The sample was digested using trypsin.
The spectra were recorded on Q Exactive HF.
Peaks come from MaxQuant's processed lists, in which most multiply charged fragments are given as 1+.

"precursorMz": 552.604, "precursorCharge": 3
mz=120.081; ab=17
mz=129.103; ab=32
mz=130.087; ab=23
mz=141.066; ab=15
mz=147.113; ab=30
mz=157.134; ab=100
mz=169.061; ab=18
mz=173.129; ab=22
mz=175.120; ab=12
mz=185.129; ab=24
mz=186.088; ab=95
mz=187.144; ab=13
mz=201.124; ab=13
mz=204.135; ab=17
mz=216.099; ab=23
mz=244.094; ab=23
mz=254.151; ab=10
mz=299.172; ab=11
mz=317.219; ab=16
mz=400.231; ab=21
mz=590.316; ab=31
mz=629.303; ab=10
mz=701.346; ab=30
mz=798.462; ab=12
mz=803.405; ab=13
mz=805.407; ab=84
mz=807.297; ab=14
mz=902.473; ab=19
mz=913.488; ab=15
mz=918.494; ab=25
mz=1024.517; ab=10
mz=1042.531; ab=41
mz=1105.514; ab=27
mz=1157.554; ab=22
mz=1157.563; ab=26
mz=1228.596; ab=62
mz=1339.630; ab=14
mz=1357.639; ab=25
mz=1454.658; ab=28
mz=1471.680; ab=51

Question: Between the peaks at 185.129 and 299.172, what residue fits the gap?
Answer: Gap: 114.043 | Match: asparagine (N) | Residue mass: 114.043

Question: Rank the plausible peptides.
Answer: {"ALNEADEDNNRGPLK": "99%"}

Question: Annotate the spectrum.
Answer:
| m/z | ion |
|---|---|
| 129.103 | y1-H2O |
| 130.087 | y1-NH3 |
| 147.113 | y1 |
| 157.134 | a2 |
| 185.129 | b2 |
| 216.099 | int. NE-CO |
| 244.094 | int. NE |
| 299.172 | b3 |
| 798.462 | y7 |
| 913.488 | y8 |
| 1024.517 | y9-H2O |
| 1042.531 | y9 |
| 1157.554 | y10 |
| 1228.596 | y11 |
| 1339.630 | y12-H2O |
| 1357.639 | y12 |
| 1454.658 | y13-NH3 |
| 1471.680 | y13 |

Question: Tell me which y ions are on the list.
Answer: y1, y7, y8, y9, y10, y11, y12 and y13.

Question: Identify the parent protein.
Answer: Small ribosomal subunit protein uS9 (rpsI, A0ABY3Z4M7), residues 125 to 139.